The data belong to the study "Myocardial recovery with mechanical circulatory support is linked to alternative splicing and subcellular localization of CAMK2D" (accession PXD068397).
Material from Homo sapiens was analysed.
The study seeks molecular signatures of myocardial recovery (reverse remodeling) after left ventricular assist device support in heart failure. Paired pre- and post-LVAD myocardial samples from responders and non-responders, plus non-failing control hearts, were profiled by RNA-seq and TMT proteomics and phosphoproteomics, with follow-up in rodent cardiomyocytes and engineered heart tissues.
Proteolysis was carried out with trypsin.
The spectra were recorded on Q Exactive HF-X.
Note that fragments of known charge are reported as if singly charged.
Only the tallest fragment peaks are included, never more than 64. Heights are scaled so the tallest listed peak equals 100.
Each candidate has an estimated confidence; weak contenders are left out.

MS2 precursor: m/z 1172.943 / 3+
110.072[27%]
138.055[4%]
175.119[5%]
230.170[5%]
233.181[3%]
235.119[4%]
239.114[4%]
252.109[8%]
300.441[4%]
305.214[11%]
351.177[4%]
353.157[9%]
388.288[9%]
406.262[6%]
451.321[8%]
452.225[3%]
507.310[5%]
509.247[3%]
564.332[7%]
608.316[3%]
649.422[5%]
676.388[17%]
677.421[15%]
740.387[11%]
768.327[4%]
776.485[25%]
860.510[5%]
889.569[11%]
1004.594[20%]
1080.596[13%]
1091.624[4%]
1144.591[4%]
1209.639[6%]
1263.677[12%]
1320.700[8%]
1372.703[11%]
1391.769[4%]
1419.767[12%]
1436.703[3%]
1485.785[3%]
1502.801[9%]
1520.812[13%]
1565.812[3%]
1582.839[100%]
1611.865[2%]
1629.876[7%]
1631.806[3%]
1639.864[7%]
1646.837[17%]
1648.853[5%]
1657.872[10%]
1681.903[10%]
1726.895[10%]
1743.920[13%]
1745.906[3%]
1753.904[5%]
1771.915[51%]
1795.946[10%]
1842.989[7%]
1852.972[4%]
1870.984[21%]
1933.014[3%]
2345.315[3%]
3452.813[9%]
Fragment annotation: 175.119 = y1+; 740.387 = y6+; 1144.591 = y10+; 1436.703 = y12+; 1646.837 = y14+; 1745.906 = y15+; 406.262 = b1+; 507.310 = b2+; 564.332 = b3+; 677.421 = b4+; 776.485 = b5+; 889.569 = b6+; 1004.594 = b7+; 1091.624 = b8+; 1263.677 = b10+; 1320.700 = b11+; 1419.767 = b12+; 1520.812 = b13+; 1657.872 = b14+; 1771.915 = b15+; 1870.984 = b16+; 676.388 = y6-CH4SO+; 860.510 = y8-CH4SO+; 1080.596 = y10-CH4SO+; 1209.639 = y11-CH4SO+; 1372.703 = y12-CH4SO+; 1485.785 = y13-CH4SO+; 1582.839 = y14-CH4SO+; 1681.903 = y15-CH4SO+; 1795.946 = y16-CH4SO+; 1933.014 = y17-CH4SO+; 1502.801 = b13-H2O+; 1639.864 = b14-H2O+; 1753.904 = b15-H2O+; 1852.972 = b16-H2O+; 649.422 = a4+; 1391.769 = a12+; 1629.876 = a14+; 1743.920 = a15+; 1842.989 = a16+; 235.119 = internal PH; 239.114 = internal TH; 252.109 = internal HN; 351.177 = internal HNV; 353.157 = internal THN; 452.225 = internal VTHN; 110.072 = Imm-H; 305.214 = cleaved tag
Peptide candidates: {"(+304.21)-TTGIVLDSGDGVTHNVPIYEGYALPHAIM(+15.99)R": 0.99}
Modified residues: a TMTpro tag on the N-terminus and oxidation on M29; Chemical formula: C150[13C]7H247N39[15N]2O48S; Share of listed intensity explained: 88%; Neutral mass: 3515.807 Da; Residues whose order the peaks leave open: G9-D10, P17-I18, Y19-E20, G21-L24, P25-M29